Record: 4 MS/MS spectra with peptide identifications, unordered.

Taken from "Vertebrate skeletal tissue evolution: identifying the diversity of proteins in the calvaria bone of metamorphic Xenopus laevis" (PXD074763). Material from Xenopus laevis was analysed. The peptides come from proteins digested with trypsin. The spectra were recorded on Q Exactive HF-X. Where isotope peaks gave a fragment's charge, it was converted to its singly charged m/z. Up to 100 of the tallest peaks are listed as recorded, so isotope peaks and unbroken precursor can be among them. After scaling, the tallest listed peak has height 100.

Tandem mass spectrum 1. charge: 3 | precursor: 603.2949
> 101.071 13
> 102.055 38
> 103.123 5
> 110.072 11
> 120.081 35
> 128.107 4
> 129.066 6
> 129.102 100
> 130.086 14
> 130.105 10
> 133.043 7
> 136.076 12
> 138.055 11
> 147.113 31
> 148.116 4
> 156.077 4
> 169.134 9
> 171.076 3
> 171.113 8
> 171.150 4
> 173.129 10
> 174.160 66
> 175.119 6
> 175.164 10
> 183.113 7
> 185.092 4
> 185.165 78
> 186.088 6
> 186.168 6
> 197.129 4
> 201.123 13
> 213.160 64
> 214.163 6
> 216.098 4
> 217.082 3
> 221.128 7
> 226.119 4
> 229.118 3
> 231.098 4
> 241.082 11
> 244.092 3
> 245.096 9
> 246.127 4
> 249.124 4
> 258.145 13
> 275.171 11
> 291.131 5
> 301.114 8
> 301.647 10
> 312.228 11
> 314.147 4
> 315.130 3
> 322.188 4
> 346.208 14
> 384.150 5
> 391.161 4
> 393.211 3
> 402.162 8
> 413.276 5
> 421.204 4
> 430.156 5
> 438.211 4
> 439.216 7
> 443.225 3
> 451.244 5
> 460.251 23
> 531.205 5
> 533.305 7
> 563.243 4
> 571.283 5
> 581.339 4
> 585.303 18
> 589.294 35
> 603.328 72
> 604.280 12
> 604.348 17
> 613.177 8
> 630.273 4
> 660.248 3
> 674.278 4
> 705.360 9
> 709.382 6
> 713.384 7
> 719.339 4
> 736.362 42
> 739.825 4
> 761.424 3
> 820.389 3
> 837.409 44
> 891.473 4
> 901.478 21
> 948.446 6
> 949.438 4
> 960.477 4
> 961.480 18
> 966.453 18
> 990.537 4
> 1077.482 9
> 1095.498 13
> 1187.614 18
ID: IVVTN(deam)GQEETFENAQK
Match confidence: high
PTMs: deamidation on N5; Elemental formula: C77H122N20O30; Theoretical neutral mass: 1806.8636 Da; Backbone bonds with an ion: 12 of 15; Residues whose order the peaks leave open: I1-V2, N5-Q7
Assigned peaks: y1-H2O+ = 129.102 | a2+ = 185.165 | b2+ = 213.160 | y7+ = 837.409 | y6+ = 736.362 | E immonium = 102.055 | F immonium = 120.081 | y5+ = 589.294 | y1+ = 147.113 | y4+ = 460.251 | y8+ = 966.453 | y3+ = 346.208 | y1-NH3+ = 130.086 | int(VT) = 201.123 | y9+ = 1095.498 | Q immonium = 101.071 | y2-NH3+ = 258.145 | y2+ = 275.171 | b3+ = 312.228 | y1-H2O+ isotope = 130.105 | int(VT-CO) = 173.129 | y9-H2O+ = 1077.482 | int(TN(deam)GQ) = 402.162 | int(N(deam)GQ) = 301.114 | int(TF-CO) = 221.128 | b7+ = 713.384 | int(VT-H2O) = 183.113 | int(GQ) = 186.088 | a2+ isotope = 186.168 | y8-H2O+ = 948.446 | b2+ isotope = 214.163 | y5-H2O+ = 571.283 | int(N(deam)GQE) = 430.156 | b4+ = 413.276 | int(TF) = 249.124 | int(NAQ) = 314.147 | y6-NH3+ = 719.339 | int(ET) = 231.098 | y13-H2O++ = 739.825 | int(FEN) = 391.161 | int(EN-CO) = 216.098 | y1+ isotope = 148.116 | int(GQE) = 315.130 | int(EN) = 244.092 | y4-NH3+ = 443.225 | int(TN(deam)) = 217.082 | y7-NH3+ = 820.389

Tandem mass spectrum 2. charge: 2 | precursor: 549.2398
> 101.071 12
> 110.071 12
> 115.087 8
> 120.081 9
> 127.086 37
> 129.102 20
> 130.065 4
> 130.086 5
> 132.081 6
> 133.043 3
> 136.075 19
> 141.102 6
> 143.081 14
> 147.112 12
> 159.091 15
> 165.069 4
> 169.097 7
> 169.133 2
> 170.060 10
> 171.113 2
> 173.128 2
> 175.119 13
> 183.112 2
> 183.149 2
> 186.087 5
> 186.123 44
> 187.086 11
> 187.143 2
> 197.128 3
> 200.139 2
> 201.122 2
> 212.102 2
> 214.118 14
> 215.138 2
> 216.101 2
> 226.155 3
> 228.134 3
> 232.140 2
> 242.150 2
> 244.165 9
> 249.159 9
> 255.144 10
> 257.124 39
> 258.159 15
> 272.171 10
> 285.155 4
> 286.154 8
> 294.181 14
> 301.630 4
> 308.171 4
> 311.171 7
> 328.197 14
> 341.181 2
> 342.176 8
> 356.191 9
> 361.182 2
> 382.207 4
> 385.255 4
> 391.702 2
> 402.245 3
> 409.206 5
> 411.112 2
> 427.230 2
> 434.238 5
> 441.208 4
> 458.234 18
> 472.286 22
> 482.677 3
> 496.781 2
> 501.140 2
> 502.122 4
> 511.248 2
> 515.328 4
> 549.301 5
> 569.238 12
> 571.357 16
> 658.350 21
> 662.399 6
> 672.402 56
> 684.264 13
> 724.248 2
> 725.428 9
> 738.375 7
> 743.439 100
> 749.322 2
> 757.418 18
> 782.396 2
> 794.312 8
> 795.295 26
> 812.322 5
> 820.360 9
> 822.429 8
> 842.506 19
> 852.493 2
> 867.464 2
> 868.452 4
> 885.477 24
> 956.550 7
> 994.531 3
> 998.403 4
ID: VWQN(deam)C(cam)DFK
Match confidence: very high
PTMs: deamidation on N4 and carbamidomethylation on C5; Elemental formula: C49H68N12O15S; Theoretical neutral mass: 1096.4648 Da; Backbone bonds with an ion: 7 of 7; Residues whose order the peaks leave open: none
Assigned peaks: y6-NH3+ = 795.295 | y1-H2O+ = 129.102 | W immonium = 159.091 | a2+ = 258.159 | y2+ = 294.181 | y5+ = 684.264 | y1+ = 147.112 | Q immonium = 101.071 | y4+ = 569.238 | F immonium = 120.081 | b2+ = 286.154 | y6-H2O+ = 794.312 | y1-NH3+ = 130.086 | y6+ = 812.322 | y3+ = 409.206 | y7+ = 998.403 | C(cam) immonium = 133.043

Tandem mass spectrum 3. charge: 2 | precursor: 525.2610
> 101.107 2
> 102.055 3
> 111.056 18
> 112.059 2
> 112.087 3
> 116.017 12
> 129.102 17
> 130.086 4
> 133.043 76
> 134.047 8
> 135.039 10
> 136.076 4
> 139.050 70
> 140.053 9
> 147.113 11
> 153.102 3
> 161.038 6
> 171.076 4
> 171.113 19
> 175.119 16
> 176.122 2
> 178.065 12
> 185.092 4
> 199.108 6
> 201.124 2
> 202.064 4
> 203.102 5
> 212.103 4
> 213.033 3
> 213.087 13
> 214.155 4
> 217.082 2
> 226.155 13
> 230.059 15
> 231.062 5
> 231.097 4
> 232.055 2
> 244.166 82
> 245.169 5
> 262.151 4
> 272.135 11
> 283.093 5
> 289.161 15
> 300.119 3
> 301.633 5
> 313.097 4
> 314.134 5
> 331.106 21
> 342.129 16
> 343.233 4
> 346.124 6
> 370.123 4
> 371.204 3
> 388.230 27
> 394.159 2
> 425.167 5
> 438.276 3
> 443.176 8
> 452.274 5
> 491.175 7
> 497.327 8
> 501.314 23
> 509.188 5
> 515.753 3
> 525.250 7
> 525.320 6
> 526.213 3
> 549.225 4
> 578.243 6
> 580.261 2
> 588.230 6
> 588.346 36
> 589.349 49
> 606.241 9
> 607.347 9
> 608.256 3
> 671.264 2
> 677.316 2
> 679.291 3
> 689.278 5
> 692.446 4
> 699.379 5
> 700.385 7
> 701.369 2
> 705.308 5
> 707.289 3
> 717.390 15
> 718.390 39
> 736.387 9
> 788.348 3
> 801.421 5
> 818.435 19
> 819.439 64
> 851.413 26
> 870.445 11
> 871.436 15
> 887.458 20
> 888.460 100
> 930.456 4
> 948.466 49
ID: TPDETYVPK
Match confidence: very high
PTMs: none; Elemental formula: C47H72N10O17; Theoretical neutral mass: 1048.5077 Da; Backbone bonds with an ion: 7 of 8; Termini: one end was not made by the enzyme; Residues whose order the peaks leave open: T5-Y6
Assigned peaks: y2+ = 244.166 | y8+ = 948.466 | y7+ = 851.413 | a2+ = 171.113 | y1-H2O+ = 129.102 | int(PDE) = 342.129 | y2-H2O+ = 226.155 | y1+ = 147.113 | int(PDETY) = 606.241 | y6+ = 736.387 | y5+ = 607.347 | b4+ = 443.176 | b2+ = 199.108 | int(DET) = 346.124 | int(PDETYV) = 705.308 | b3+ = 314.134 | int(DETY) = 509.188 | b6-H2O+ = 689.278 | b4-H2O+ = 425.167 | y2+ isotope = 245.169 | Y immonium = 136.076 | y8-H2O+ = 930.456 | y3+ = 343.233 | y1-NH3+ = 130.086 | b7-H2O+ = 788.348 | a6+ = 679.291 | b6+ = 707.289 | E immonium = 102.055 | K immonium = 101.107 | int(ETY) = 394.159

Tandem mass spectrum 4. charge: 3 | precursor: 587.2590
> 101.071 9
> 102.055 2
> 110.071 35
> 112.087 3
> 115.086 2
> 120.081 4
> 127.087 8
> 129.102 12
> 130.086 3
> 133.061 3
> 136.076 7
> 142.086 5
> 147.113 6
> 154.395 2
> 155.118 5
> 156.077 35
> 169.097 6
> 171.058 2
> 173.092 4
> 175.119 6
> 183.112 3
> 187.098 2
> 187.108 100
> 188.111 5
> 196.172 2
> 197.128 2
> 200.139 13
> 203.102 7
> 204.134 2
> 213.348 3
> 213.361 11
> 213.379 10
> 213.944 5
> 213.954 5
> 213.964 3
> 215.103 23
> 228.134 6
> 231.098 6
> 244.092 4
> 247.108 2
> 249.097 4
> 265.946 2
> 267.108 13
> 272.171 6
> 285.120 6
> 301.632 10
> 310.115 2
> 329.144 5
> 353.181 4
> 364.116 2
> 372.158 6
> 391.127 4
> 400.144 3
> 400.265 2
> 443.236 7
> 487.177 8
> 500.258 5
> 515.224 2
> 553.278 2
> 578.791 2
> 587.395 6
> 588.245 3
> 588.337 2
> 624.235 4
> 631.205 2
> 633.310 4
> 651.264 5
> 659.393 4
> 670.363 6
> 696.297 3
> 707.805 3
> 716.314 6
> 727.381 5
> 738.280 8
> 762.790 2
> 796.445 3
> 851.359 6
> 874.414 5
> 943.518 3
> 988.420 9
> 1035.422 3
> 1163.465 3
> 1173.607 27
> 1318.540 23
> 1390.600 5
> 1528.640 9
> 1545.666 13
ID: DVNLSNEHLNHSDEH
Match confidence: very high
PTMs: none; Elemental formula: C71H106N24O29; Theoretical neutral mass: 1758.7558 Da; Backbone bonds with an ion: 11 of 14; Termini: one end was not made by the enzyme; Residues whose order the peaks leave open: D1-V2, S5-E7
Assigned peaks: a2+ = 187.108 | y1+ = 156.077 | H immonium = 110.071 | y11+ = 1318.540 | b2+ = 215.103 | int(NL-CO) = 200.139 | y2-H2O+ = 267.108 | y13+ = 1545.666 | y13-NH3+ = 1528.640 | y8+ = 988.420 | y4+ = 487.177 | y6+ = 738.280 | int(NL) = 228.134 | y12++ = 716.314 | y7+ = 851.359 | y2+ = 285.120 | b3+ = 329.144 | a2+ isotope = 188.111 | y11-NH3++ = 651.264 | y4++ = 244.092 | y5+ = 624.235 | y3+ = 400.144 | y12-NH3++ = 707.805 | E immonium = 102.055